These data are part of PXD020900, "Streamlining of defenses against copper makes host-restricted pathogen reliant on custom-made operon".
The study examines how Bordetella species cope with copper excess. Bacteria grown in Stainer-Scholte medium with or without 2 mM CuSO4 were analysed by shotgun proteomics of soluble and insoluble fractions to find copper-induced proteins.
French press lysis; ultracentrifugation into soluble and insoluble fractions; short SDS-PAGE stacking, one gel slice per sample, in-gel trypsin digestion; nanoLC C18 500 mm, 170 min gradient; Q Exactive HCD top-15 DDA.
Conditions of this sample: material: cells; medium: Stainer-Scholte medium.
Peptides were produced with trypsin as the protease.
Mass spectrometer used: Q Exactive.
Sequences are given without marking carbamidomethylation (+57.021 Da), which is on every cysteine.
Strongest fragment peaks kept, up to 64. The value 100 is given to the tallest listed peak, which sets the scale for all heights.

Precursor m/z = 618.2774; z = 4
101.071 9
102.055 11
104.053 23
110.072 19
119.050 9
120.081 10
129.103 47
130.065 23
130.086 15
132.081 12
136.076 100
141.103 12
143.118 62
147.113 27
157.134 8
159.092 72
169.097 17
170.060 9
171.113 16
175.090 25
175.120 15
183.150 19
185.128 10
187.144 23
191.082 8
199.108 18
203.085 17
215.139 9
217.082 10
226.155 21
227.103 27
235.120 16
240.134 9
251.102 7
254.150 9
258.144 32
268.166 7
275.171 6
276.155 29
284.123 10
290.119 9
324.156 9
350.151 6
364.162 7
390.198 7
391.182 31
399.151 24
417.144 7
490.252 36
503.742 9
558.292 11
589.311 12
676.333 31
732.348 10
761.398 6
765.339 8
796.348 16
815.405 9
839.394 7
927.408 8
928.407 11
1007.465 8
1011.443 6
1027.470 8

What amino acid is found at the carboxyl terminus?
K = lysine.

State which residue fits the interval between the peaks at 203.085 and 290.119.
The two peaks differ by 87.034; this matches serine (S), residue mass 87.032.

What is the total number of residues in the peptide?
21 amino acid residues.

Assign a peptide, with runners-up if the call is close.
MASEPKPHEPEPEGDYWVDEK (0.99)

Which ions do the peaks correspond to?
y1 (147.113), y2 (276.155), y3 (391.182), y4 (490.252), y5 (676.333), y6 (839.394), y8 (1011.443), b2 (203.085), b3 (290.119), b9 (1007.465), y1-H2O (129.103), y1-NH3 (130.086), y2-H2O (258.144), a2 (175.090), internal EP-CO (199.108), internal SE (217.082), internal PK (226.155), internal EP (227.103), internal PH (235.120), internal PEG (284.123), internal PEP (324.156), internal YW (350.151), internal PHE (364.162), internal PEGD (399.151), internal PKPHE (589.311), imm(E) (102.055), imm(M) (104.053), imm(H) (110.072), imm(Y) (136.076), imm(W) (159.092)